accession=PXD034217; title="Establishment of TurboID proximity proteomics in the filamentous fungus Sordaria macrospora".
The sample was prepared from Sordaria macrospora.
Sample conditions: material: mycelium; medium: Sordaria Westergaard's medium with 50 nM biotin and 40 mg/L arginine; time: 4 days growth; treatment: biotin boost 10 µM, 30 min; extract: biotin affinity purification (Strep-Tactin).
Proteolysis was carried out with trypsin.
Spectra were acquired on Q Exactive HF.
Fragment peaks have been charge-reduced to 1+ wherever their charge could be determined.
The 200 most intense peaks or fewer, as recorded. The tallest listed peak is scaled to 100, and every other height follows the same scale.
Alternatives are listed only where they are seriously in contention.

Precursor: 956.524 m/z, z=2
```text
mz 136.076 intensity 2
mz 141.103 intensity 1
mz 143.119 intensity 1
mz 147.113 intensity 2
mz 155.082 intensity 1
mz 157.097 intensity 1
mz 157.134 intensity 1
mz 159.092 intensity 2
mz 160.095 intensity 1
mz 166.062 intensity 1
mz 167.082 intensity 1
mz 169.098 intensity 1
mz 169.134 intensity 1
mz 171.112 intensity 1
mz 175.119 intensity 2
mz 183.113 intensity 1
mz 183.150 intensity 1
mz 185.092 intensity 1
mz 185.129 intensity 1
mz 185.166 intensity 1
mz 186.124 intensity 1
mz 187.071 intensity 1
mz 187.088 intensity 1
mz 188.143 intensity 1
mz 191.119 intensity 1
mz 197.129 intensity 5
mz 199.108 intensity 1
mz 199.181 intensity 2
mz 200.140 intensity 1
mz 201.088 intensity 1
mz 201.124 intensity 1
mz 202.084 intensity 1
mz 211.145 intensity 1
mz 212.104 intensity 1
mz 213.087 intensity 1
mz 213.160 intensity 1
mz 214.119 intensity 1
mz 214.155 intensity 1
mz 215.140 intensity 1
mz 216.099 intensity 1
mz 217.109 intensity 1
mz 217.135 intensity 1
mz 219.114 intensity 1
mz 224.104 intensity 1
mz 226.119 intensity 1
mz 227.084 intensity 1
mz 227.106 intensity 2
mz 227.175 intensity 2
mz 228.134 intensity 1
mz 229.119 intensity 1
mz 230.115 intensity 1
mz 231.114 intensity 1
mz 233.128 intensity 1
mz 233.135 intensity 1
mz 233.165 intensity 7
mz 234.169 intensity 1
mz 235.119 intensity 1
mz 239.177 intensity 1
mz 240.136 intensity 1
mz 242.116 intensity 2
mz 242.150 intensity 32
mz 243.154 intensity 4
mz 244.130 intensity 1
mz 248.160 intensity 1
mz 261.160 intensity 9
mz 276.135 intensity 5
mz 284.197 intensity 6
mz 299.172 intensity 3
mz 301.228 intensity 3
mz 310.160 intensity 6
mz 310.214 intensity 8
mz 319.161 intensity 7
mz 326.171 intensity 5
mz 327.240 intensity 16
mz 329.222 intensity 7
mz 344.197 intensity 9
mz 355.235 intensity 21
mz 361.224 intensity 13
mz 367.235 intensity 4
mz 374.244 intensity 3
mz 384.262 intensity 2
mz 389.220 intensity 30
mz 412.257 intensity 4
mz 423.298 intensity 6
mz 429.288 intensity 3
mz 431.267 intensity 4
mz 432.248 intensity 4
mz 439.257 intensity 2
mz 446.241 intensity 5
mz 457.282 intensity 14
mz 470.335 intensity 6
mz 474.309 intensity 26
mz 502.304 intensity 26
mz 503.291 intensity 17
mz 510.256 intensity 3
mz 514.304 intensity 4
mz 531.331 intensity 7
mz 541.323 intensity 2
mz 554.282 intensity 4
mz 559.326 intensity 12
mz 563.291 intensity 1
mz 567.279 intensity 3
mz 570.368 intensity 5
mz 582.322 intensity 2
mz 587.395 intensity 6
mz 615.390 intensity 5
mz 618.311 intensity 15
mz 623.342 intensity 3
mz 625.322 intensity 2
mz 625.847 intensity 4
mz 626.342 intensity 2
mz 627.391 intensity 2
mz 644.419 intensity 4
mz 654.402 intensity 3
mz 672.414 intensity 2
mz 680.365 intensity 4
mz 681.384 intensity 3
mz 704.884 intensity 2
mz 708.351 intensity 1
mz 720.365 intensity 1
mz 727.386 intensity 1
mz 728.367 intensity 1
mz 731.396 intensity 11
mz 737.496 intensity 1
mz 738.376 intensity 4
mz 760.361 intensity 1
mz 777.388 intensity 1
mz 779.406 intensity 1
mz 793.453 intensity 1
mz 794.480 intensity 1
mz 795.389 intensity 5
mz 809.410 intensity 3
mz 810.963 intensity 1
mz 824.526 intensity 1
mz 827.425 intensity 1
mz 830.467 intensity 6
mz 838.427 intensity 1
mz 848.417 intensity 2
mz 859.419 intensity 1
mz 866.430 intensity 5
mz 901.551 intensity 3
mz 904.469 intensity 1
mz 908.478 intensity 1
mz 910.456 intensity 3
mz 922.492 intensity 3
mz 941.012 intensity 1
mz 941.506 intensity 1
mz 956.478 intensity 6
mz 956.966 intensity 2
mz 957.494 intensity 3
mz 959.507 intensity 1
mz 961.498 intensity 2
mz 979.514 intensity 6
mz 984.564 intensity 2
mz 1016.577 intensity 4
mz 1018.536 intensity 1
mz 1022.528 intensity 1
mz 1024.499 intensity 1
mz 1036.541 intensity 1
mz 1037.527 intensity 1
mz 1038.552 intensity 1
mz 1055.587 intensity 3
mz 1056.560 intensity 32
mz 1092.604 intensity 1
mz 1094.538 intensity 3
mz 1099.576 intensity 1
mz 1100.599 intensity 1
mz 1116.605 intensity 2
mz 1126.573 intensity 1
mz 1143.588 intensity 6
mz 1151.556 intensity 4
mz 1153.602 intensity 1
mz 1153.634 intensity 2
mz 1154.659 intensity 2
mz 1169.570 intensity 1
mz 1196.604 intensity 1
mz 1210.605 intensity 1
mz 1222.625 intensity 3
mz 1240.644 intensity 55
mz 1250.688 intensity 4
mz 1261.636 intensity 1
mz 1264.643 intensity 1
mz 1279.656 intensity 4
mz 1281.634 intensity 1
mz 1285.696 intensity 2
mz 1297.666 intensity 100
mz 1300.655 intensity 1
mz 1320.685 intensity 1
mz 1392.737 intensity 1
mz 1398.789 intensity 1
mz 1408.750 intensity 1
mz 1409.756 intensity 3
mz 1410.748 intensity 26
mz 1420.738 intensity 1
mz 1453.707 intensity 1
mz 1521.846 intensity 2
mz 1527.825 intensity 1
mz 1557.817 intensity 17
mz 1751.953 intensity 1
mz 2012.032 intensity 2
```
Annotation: 1297.666 = y13 | 1240.644 = y12 | 1056.560 = y10 | 242.150 = b3 | 474.309 = a5 | 1410.748 = y14 | 502.304 = b5 | 355.235 = b4 | 1557.817 = y15 | 327.240 = a4 | 618.311 = y6 | 731.396 = y7 | 261.160 = internal-IF | 233.165 = internal-IF-CO | 319.161 = y3 | 830.467 = y8 | 1143.588 = y11 | 587.395 = a6 | 284.197 = internal-GLI | 615.390 = b6 | 326.171 = internal-PEV | 554.282 = internal-PEVID | 431.267 = internal-GLIF | 1279.656 = y13-H2O | 644.419 = a7 | 243.154 = b3 iso1 | 432.248 = y4 | 623.342 = internal-PSPEVI | 1222.625 = y12-H2O | 374.244 = internal-LIF | 654.402 = b7-H2O | 510.256 = internal-PSPEV | 439.257 = internal-PEVI | 672.414 = b7 | 199.181 = internal-LI-CO | 147.113 = y1 | 625.322 = internal-PEVIDA | 227.175 = internal-LI | 242.116 = internal-GPS | 214.155 = a3 | 563.291 = y11-H2O²⁺ | 185.092 = internal-PS | 155.082 = internal-GP | 143.119 = internal-GL-CO | 1392.737 = y14-H2O | 171.112 = internal-GL | 1038.552 = y10-H2O | 167.082 = internal-PS-H2O | 185.129 = internal-AL | 234.169 = internal-IF-CO iso1 | 959.507 = y9 | 201.124 = internal-EV-CO | 779.406 = y15²⁺ | 1126.573 = y11-NH3 | 157.097 = internal-PS-CO | 224.104 = internal-GPS-H2O | 244.130 = y2-H2O | 185.166 = internal-VI-CO | 229.119 = internal-EV | 157.134 = internal-AL-CO | 213.160 = internal-VI | 187.071 = internal-DA
Peptide call: AGLIFIGPSPEVIDALGDK (0.99)
PTMs: none | Calculated mass: 1911.0353 Da | Species: Sordaria macrospora | Measured neutral mass: 1911.033 Da | Order not shown by the fragments: A1-L3, D14-A15, G17-D18